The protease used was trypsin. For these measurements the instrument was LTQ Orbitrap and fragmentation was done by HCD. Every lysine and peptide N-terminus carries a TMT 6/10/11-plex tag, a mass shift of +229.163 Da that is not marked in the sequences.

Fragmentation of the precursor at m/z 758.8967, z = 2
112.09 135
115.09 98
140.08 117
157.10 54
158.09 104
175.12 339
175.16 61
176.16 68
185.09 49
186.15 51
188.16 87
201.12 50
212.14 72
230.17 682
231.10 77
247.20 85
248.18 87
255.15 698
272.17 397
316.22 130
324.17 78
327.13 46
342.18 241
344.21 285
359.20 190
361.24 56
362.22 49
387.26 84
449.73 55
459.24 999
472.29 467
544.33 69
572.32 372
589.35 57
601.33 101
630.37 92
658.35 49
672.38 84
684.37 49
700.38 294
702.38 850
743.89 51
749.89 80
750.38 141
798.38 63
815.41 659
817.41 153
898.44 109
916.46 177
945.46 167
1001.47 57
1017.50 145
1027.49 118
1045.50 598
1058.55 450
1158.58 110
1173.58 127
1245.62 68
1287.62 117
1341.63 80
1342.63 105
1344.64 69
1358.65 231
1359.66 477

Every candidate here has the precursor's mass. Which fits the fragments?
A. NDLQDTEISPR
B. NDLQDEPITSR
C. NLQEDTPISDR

Chosen: A (NDLQDTEISPR). The counts of b and y ions that match are 19 for A, 11 for B and 3 for C.

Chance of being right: 0.99
Assigned peaks:
mz,ion
175.12,y1
272.17,y2
359.20,y3
472.29,y4
601.33,y5
702.38,y6
817.41,y7
945.46,y8
1058.55,y9
1173.58,y10
344.21,b1
459.24,b2
572.32,b3
700.38,b4
815.41,b5
916.46,b6
1045.50,b7
1158.58,b8
1245.62,b9
158.09,y1-NH3
255.15,y2-NH3
342.18,y3-NH3
684.37,y6-H2O
798.38,b5-NH3
898.44,b6-H2O
1027.49,b7-H2O
316.22,a1
544.33,a3
672.38,a4
1017.50,a7
749.89,parent-H2O^2
750.38,parent-NH3^2
157.10,int(SP-CO)
185.09,int(SP)
201.12,int(IS)
231.10,int(TE)
112.09,imm R-NH3
230.17,cleaved tag